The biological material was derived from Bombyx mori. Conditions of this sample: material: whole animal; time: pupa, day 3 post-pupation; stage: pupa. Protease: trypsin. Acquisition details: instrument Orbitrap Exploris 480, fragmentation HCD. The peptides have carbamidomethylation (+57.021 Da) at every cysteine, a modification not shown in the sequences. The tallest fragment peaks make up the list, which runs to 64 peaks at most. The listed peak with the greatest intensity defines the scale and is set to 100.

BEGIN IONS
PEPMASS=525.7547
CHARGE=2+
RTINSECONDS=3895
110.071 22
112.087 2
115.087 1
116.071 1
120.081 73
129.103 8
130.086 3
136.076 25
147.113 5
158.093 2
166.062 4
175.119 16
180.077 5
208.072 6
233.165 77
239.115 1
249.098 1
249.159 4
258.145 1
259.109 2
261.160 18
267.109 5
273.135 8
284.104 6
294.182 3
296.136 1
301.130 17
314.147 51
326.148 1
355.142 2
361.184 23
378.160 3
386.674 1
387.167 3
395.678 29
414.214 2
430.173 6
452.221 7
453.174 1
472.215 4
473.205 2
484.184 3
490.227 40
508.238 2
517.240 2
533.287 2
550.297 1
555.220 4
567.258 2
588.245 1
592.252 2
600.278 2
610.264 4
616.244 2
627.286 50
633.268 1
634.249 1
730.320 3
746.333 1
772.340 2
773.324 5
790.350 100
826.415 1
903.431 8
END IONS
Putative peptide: FIYHEGER [99%]
Mods: none; Elemental formula: C48H67N13O14; Share of listed intensity explained: 88%; Bond coverage: 6 of 7; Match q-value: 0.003; Protein match: Arylphorin (733005, Q1HPP4); Position in protein: 676-683; Protein's organism: Bombyx mori; Observed mass: 1049.495 Da; Termini: one end was not made by the enzyme; Residues whose order the peaks leave open: G6-E7
What each peak is: 110.071 is immonium H | 112.087 is immonium R-NH3 | 120.081 is immonium F | 136.076 is immonium Y | 158.093 is y1-NH3 | 175.119 is y1 | 233.165 is a2 | 239.115 is internal-HE-CO | 249.098 is internal-HE-H2O | 261.160 is b2 | 267.109 is internal-HE | 273.135 is internal-YH-CO | 301.130 is internal-YH | 314.147 is y5(2+) | 361.184 is y3 | 386.674 is y6-H2O(2+) | 387.167 is y6-NH3(2+) | 395.678 is y6(2+) | 414.214 is internal-IYH | 430.173 is internal-YHE | 452.221 is y7(2+) | 453.174 is internal-HEGE | 472.215 is y4-H2O | 473.205 is y4-NH3 | 490.227 is y4 | 517.240 is parent-NH3(2+) | 610.264 is y5-NH3 | 627.286 is y5 | 772.340 is y6-H2O | 773.324 is y6-NH3 | 790.350 is y6 | 903.431 is y7